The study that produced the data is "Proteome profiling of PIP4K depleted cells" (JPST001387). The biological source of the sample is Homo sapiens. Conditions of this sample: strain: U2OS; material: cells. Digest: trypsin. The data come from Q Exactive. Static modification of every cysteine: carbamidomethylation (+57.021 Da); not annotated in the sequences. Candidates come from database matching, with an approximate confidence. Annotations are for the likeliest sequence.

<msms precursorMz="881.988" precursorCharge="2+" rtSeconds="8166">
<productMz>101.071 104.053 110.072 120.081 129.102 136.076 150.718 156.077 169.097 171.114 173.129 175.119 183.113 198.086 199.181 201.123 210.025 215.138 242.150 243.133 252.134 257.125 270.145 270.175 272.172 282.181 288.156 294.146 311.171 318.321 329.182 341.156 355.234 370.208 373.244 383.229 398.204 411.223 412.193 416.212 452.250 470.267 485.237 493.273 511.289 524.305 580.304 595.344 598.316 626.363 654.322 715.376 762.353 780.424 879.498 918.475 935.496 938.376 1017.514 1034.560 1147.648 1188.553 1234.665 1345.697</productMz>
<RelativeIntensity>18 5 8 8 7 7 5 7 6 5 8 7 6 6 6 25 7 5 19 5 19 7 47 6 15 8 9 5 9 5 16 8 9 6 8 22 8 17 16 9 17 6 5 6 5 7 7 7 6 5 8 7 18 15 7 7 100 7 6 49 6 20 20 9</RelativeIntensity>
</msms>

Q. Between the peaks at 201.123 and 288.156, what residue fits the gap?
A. Delta = 87.033; match: serine (S) (residue mass 87.032).

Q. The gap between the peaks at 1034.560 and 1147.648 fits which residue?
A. The distance between the peaks is 113.088, which fits the residue mass of leucine or isoleucine (L/I), 113.084.

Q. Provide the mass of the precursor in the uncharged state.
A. 1761.961 Da, calculated as (m/z − 1.00728) × 2.

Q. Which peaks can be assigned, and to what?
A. y1 +H 156.08; y3 +NA 341.16; y4 +A 412.19; y6 +EI 654.32; y9 +PAL 935.50; y10 +V 1034.56; y11 +I 1147.65; b2 +IS 201.12; b3 +S 288.16; y9-NH3 918.48; b2-H2O 183.11; b3-H2O 270.15; b4-H2O 383.23; b5-H2O 511.29; b6-H2O 598.32; a2 173.13; int(PA) 169.10; int(LE-CO) 215.14; int(IQ) 242.15; int(LE) 243.13; int(ANA) 257.13; int(PAL) 282.18; int(SIQ-H2O) 311.17; int(SIQ) 329.18; int(IANA) 370.21; int(PALE) 411.22; int(SSIQ) 416.21; int(PALEI) 524.31; int(PALEIA) 595.34; imm(Q) 101.07; imm(H) 110.07

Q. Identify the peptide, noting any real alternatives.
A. ISSIQSIVPALEIANAH - 0.99

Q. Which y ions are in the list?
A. y1, y3, y4, y6, y9, y10 and y11.